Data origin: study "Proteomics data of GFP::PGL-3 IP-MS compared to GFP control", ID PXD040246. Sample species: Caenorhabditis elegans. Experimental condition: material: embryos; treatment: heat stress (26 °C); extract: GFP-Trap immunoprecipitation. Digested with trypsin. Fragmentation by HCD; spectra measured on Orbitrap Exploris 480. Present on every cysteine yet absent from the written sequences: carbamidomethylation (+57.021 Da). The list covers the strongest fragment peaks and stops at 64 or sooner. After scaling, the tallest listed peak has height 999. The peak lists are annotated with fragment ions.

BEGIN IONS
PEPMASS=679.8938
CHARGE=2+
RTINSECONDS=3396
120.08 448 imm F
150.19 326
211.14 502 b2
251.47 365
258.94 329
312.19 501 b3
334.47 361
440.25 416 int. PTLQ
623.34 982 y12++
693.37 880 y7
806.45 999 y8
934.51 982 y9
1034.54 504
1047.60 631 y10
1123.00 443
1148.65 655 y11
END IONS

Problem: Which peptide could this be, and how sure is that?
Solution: LPTLQLAAAFASR [0.99]

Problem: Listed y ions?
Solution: y7, y8, y9, y10, y11 and y12.

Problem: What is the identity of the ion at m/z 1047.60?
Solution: The peak at m/z 1047.60 is the ion y10, which here means the last 10 residues (LQLAAAFASR), charge 1+.

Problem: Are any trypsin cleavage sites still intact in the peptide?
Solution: No site was missed.

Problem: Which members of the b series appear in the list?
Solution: b2 and b3.